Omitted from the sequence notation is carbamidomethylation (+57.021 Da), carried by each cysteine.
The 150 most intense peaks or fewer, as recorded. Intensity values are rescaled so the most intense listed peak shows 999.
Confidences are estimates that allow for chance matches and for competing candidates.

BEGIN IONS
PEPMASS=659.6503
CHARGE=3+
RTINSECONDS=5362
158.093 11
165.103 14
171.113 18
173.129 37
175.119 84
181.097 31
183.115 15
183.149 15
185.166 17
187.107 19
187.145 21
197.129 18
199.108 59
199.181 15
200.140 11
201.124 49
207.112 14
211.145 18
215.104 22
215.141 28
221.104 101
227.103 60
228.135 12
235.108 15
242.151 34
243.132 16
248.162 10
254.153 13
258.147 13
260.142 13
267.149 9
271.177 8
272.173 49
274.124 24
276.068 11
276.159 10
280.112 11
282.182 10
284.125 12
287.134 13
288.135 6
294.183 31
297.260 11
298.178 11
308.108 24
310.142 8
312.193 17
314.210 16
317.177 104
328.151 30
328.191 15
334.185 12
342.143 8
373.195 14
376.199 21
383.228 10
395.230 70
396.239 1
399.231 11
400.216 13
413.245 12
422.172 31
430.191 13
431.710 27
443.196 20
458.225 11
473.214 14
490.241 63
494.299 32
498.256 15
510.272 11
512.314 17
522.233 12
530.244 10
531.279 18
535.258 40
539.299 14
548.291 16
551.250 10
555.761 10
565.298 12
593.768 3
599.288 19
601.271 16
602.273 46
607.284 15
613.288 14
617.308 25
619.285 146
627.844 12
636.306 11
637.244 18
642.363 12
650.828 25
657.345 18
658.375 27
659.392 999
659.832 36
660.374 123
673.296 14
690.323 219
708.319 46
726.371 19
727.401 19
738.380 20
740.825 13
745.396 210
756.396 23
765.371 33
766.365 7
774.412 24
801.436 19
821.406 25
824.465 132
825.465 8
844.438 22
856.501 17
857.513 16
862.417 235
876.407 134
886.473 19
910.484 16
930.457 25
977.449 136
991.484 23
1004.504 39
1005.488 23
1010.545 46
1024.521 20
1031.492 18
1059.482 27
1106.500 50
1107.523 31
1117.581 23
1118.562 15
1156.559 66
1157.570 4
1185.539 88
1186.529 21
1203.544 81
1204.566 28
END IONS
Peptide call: FDPTITVPETWAENSNR, very high, 99%
Mods: none
Bonds covered: 9 of 16
Protein match: Tektin (g.23911, A0A1B6GN08)
Residues: 306-322
Precursor neutral mass: 1975.929 Da
Annotated peaks: y1-17 = 158.093, y1 = 175.119, a2 = 235.108, PTI-18 internal = 294.183, TVP internal = 298.178, y5^2 = 310.142, PTI internal = 312.193, PET internal = 328.151, b3-18 = 342.143, y3 = 376.199, PTIT internal = 413.245, y7-17^2 = 430.191, b4-18 = 443.196, y4-17 = 473.214, y4 = 490.241, PTITV internal = 512.314, y10-17^2 = 593.768, y5-18 = 601.271, y10^2 = 602.273, y5 = 619.285, y6-17 = 673.296, y6 = 690.323, b7-18 = 756.396, b7 = 774.412, y7 = 876.407, y8 = 977.449, y9 = 1106.500, y10-18 = 1185.539, y10 = 1203.544
Likely also present: SLLCVPIICDK [z=2] - b2 = 201.124, b3 = 314.210, y3 = 422.172, y4 = 535.258, y6 = 745.396, y8 = 1004.504, y9 = 1117.581

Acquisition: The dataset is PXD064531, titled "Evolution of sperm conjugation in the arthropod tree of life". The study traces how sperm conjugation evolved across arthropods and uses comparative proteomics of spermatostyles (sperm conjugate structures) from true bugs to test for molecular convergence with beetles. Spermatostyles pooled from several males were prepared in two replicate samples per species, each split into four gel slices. Sample details: organism: Cuerna striata; material: spermatostyles (pooled from several males); extract: SDS-PAGE gel slice, in-gel tryptic digest; fraction: gel slice 2. enzyme=trypsin. The spectra were recorded on Orbitrap Fusion Lumos.